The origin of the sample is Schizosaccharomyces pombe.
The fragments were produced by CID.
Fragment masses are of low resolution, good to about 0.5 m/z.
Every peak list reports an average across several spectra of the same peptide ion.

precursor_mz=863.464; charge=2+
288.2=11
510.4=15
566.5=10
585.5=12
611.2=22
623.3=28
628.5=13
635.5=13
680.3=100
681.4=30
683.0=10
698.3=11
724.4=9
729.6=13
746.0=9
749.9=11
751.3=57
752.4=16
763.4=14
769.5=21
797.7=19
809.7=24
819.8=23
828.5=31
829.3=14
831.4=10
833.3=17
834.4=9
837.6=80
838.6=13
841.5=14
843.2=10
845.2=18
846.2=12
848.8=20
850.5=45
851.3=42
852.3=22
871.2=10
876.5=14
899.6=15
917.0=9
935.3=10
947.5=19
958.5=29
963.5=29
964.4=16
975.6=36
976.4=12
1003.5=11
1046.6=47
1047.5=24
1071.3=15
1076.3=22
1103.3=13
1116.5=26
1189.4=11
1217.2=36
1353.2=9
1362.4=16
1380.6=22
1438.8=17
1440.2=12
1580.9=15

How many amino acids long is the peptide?
15 residues long.

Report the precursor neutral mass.
1724.913 Da, calculated as (m/z − 1.00728) × 2.

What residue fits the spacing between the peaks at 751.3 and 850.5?
gap=99.2; residue=valine (V); residue mass=99.1

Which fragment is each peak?
288.2,y2 +IR
623.3,y5 +GYD
680.3,y6 +G
751.3,y7 +A
850.5,y8 +V
963.5,y9 +L
763.4,b6
876.5,b7 +L
975.6,b8 +V
1046.6,b9 +A
1438.8,b13
947.5,a8
681.4,y6 iso1
752.4,y7 iso1
964.4,y9 iso1
976.4,b8 iso1
1047.5,b9 iso1

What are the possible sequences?
  FPEYLLLVAGGYDIR - 0.99

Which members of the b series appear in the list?
b6, b7, b8, b9 and b13.

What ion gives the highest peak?
m/z 680.3: y6, the last 6 residues (GGYDIR), charge 1+.

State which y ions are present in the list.
y2, y5, y6, y7, y8 and y9.

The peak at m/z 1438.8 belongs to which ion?
The peak at m/z 1438.8 is the ion b13, which here means the first 13 residues (FPEYLLLVAGGYD), charge 1+.